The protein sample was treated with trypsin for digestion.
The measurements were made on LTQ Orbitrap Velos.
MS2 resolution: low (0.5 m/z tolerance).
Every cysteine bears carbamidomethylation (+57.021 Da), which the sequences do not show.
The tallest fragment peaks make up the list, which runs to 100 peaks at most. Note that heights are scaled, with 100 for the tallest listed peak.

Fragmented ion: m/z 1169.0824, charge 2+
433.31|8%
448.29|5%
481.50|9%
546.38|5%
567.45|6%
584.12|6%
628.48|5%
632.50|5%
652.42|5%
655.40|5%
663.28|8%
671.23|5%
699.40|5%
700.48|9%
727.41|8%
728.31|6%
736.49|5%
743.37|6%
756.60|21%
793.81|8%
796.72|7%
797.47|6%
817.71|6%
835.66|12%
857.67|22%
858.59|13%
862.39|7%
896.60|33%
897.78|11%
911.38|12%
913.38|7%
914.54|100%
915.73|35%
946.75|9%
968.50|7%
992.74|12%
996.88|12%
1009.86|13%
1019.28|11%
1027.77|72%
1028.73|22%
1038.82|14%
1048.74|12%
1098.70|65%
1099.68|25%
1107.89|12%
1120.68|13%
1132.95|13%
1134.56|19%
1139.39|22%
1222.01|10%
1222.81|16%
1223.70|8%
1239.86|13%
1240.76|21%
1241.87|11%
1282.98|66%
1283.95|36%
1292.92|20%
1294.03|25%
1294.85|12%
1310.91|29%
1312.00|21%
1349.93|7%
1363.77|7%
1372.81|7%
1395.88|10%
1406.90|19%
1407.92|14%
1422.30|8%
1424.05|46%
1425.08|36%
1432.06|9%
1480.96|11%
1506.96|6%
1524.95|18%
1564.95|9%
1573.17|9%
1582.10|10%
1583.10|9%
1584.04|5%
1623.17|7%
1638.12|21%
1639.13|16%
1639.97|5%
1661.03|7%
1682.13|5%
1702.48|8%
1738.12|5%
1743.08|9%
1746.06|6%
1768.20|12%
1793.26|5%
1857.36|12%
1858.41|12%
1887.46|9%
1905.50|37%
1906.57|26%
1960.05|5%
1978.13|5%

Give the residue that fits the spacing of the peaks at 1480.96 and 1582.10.
The gap amounts to 101.14; the matching residue is threonine (T) at residue mass 101.05.

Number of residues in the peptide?
Its length is 23 residues.

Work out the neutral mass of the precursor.
M = (m/z − 1.00728) × 2 = 2336.150 Da.

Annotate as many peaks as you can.
y4 (481.50), y7 (756.60), y8 (857.67), y9 (914.54), y10 (1027.77), y11 (1098.70), y13 (1282.98), y14 (1395.88), y15 (1524.95), y16 (1638.12), y19 (1905.50), b4 (433.31), b7 (700.48), b12 (1239.86), b13 (1310.91), b14 (1424.05), b15 (1480.96), b16 (1582.10), b17 (1639.13), y9-H2O (896.60), y15-H2O (1506.96), b8-NH3 (796.72), b10-NH3 (1038.82), b12-NH3 (1222.81), b13-H2O (1292.92), b14-NH3 (1406.90), b16-NH3 (1564.95), b18-H2O (1768.20), y8 isotope (858.59), y9-H2O isotope (897.78), y9 isotope (915.73), y10 isotope (1028.73), y11 isotope (1099.68), b12-NH3 isotope (1223.70), y13 isotope (1283.95), b13 isotope (1312.00), b14-NH3 isotope (1407.92), b14 isotope (1425.08), b16 isotope (1583.10), b17 isotope (1639.97), y19 isotope (1906.57)

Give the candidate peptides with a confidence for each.
* CNSAPAVLEILAALGTGFACSSK [0.99]

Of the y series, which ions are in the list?
y4, y7, y8, y9, y10, y11, y13, y14, y15, y16 and y19.

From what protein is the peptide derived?
Antizyme inhibitor 1 (AZIN1, O14977), residues 70 to 92.